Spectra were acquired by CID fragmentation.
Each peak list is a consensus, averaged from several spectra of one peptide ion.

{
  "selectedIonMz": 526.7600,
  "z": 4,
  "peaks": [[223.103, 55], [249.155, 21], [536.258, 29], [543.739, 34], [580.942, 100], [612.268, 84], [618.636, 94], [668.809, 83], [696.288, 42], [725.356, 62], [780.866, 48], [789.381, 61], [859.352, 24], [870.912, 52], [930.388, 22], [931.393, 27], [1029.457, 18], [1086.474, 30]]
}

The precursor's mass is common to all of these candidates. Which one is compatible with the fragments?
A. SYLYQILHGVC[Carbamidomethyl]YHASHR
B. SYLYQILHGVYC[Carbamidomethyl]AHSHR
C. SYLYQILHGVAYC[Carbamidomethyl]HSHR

SYLYQILHGVAYC[Carbamidomethyl]HSHR, option C. Compare the matched b and y ions: 11 for A, 12 for B and 14 for C.

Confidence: very strong, 99%
Peak labels: 223.103 (a2), 536.258 (y4), 543.739 (y9²⁺), 580.942 (y14³⁺), 612.268 (y10²⁺), 618.636 (y15³⁺), 668.809 (y11²⁺), 696.288 (y5), 725.356 (y12²⁺), 780.866 (y13-NH3²⁺), 789.381 (y13²⁺), 859.352 (y6), 870.912 (y14²⁺), 930.388 (y7), 1029.457 (y8), 1086.474 (y9)